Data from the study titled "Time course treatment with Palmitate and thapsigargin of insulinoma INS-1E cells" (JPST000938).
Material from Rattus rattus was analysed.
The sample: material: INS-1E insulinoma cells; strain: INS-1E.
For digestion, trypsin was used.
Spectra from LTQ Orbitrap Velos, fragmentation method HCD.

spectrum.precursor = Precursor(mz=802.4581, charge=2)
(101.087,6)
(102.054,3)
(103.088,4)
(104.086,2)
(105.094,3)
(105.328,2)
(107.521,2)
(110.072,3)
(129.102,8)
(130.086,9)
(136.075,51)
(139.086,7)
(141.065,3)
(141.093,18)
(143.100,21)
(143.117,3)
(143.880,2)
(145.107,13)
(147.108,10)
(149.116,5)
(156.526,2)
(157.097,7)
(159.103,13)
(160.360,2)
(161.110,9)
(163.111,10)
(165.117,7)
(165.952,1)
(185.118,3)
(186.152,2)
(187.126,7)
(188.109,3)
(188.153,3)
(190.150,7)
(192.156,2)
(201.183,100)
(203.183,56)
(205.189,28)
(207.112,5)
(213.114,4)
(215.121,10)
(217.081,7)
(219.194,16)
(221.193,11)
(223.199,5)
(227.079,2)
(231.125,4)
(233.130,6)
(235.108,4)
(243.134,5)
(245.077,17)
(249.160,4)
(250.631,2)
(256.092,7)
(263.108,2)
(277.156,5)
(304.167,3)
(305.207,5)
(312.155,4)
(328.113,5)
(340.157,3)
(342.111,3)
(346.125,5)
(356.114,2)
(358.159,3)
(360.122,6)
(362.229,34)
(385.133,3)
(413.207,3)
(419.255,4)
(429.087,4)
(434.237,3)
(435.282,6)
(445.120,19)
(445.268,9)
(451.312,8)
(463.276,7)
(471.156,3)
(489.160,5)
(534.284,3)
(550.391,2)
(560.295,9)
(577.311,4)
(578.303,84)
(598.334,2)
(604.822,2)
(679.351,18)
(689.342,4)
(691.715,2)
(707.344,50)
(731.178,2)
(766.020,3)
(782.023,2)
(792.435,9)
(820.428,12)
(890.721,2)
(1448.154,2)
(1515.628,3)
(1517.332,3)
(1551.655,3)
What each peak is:
451.312 → y1
362.229 → b1
463.276 → b2
578.303 → b3
707.344 → b4
820.428 → b5
445.268 → b2-H2O
560.295 → b3-H2O
689.342 → b4-H2O
435.282 → a2
679.351 → a4
792.435 → a5
328.113 → int. TDE-H2O
346.125 → int. TDE
358.159 → int. DEL
102.054 → E immonium
136.075 → Y immonium
305.207 → whole tag
Proposed peptide: [iTRAQ8plex]-GTDELYAVK[iTRAQ8plex], secure
PTMs: an iTRAQ 8-plex tag on the N-terminus and an iTRAQ 8-plex tag on K9
Precursor error: -3.9 ppm
Bonds covered: 6 of 8
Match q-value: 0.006
Residues whose order the peaks leave open: Y6-V8